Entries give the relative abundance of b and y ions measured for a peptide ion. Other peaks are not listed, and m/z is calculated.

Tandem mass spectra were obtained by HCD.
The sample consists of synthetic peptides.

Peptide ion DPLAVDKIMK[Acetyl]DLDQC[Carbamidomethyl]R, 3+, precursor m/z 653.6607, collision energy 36
175.12  12 = y1
213.09  36 = b2
326.17  35 = b3
335.15  5 = y2
397.21  20 = b4
463.21  44 = y3
496.28  5 = b5
578.24  27 = y4
611.30  8 = b6
674.84  16 = y10^2
691.32  35 = y5
732.35  11 = y11^2
781.89  12 = y12^2
806.35  59 = y6
817.41  21 = y13^2
873.95  5 = y14^2
976.45  56 = y7
1107.49  100 = y8
1220.58  46 = y9
1348.67  3 = y10
1463.70  3 = y11

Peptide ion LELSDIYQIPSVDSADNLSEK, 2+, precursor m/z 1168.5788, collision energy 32
147.11  2 = y1
243.13  24 = b2
276.16  1 = y2
356.22  12 = b3
363.19  7 = y3
443.25  3 = b4
476.27  3 = y4
558.28  29 = b5
590.31  17 = y5
671.36  11 = b6
705.34  9 = y6
776.38  4 = y7
834.42  7 = b7
863.41  15 = y8
962.48  11 = b8
978.44  11 = y9
1075.57  3 = b9
1077.51  3 = y10
1164.54  4 = y11
1261.59  100 = y12
1374.67  15 = y13
1502.73  3 = y14
1665.80  7 = y15

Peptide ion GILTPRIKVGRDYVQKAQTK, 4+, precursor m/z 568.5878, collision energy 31
147.11  47 = y1
171.11  6 = b2
248.16  12 = y2
319.70  3 = b6^2
376.22  6 = y3
436.27  6 = b12^3
440.29  53 = b8^2
447.26  19 = y4
483.27  3 = y8^2
489.83  6 = b9^2
490.62  6 = b13^3
507.62  25 = y13^3
523.65  9 = b14^3
540.79  9 = y9^2
566.33  22 = b15^3
575.35  16 = y5
609.03  3 = b16^3
632.71  3 = b17^3
647.35  44 = y11^2
653.90  9 = b12^2
675.40  9 = b18^3
696.88  88 = y12^2
703.41  19 = y6
709.08  6 = b19^3
735.43  9 = b13^2
751.48  41 = b7
760.93  100 = y13^2
784.97  12 = b14^2
817.47  22 = y14^2
849.00  12 = b15^2

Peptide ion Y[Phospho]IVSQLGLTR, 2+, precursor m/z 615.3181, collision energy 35
175.12  10 = y1
276.17  9 = y2
357.12  32 = b2
389.25  4 = y3
446.27  30 = y4
456.19  8 = b3
543.22  1 = b4
559.36  27 = y5
687.41  19 = y6
774.45  100 = y7
873.52  70 = y8
986.60  1 = y9

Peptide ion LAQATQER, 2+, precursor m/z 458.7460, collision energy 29
175.12  24 = y1
185.13  39 = b2
304.16  17 = y2
313.19  18 = b3
366.69  13 = y6^2
432.22  6 = y3
533.27  49 = y4
604.30  100 = y5
732.36  90 = y6
803.40  49 = y7

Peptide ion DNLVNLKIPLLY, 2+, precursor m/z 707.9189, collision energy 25
182.08  56 = y1
230.08  59 = b2
295.17  89 = y2
343.16  80 = b3
442.23  23 = b4
504.30  17 = b9^2
505.30  65 = y4
560.84  35 = b10^2
617.38  100 = b11^2
618.39  26 = y5
746.48  24 = y6
859.57  35 = y7
910.54  71 = b8
973.61  55 = y8
1072.68  23 = y9
1120.67  89 = b10
1233.76  35 = b11

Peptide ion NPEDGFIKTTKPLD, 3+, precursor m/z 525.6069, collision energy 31
134.04  20 = y1
212.10  11 = b2
247.13  6 = y2
337.69  9 = y6^2
344.18  83 = y3
401.74  37 = y7^2
458.28  23 = y8^2
472.28  20 = y4
531.81  11 = y9^2
560.32  43 = y10^2
573.32  31 = y5
617.84  51 = y11^2
664.85  9 = b12^2
674.37  100 = y6
682.36  69 = y12^2
730.89  57 = y13^2
802.47  31 = y7
915.55  6 = y8

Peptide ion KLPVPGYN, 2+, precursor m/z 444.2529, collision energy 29
133.06  63 = y1
242.19  25 = b2
296.12  11 = y2
296.69  2 = b6^2
339.24  5 = b3
353.15  5 = y3
438.31  65 = b4
450.20  100 = y4
535.36  3 = b5
549.27  5 = y5
592.38  54 = b6
755.45  38 = b7

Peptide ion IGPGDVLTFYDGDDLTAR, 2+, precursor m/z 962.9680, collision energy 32
175.12  6 = y1
246.16  3 = y2
325.19  2 = b4
347.20  4 = y3
440.21  12 = b5
460.29  23 = y4
539.28  11 = b6
575.31  21 = y5
652.37  5 = b7
690.34  1 = y6
747.36  47 = y7
753.41  1 = b8
862.39  29 = y8
877.92  22 = y16^2
906.43  10 = y17^2
1025.45  53 = y9
1172.52  62 = y10
1273.57  100 = y11
1386.65  66 = y12
1485.72  17 = y13
1600.75  5 = y14
1657.77  5 = y15

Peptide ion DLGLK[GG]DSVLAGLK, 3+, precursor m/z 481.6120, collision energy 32
147.11  26 = y1
159.11  3 = y3^2
229.12  41 = b2
251.17  6 = y5^2
260.20  11 = y2
286.14  27 = b3
300.71  1 = y6^2
317.22  41 = y3
388.26  77 = y4
399.22  5 = b4
501.34  100 = y5
522.81  45 = y9^2
579.35  16 = y10^2
600.41  19 = y6
607.86  16 = y11^2
641.36  4 = b5
687.44  30 = y7
756.39  2 = b6
802.47  60 = y8
843.42  6 = b7
942.49  4 = b8
1044.60  12 = y9

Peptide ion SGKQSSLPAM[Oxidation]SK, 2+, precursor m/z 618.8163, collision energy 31
147.11  14 = y1
234.14  18 = y2
273.16  35 = b3
381.18  10 = y3
401.21  55 = b4
452.22  6 = y4
488.25  14 = b5
546.79  27 = y10^2
549.27  100 = y5
575.30  14 = y11^2
662.35  18 = y6
688.36  22 = b7
749.39  25 = y7
836.42  75 = y8
964.48  39 = y9
1003.49  6 = b10

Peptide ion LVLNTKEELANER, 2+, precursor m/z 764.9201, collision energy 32
175.12  16 = y1
213.16  88 = b2
304.16  5 = y2
326.24  11 = b3
418.20  12 = y3
489.24  27 = y4
494.76  13 = y8^2
541.33  6 = b5
545.28  19 = y9^2
602.30  60 = y10^2
658.84  89 = y11^2
669.43  2 = b6
708.38  22 = y12^2
731.37  44 = y6
798.47  5 = b7
860.41  100 = y7
927.51  4 = b8
988.51  56 = y8
1089.55  49 = y9
1203.60  54 = y10
1316.68  39 = y11
1415.75  1 = y12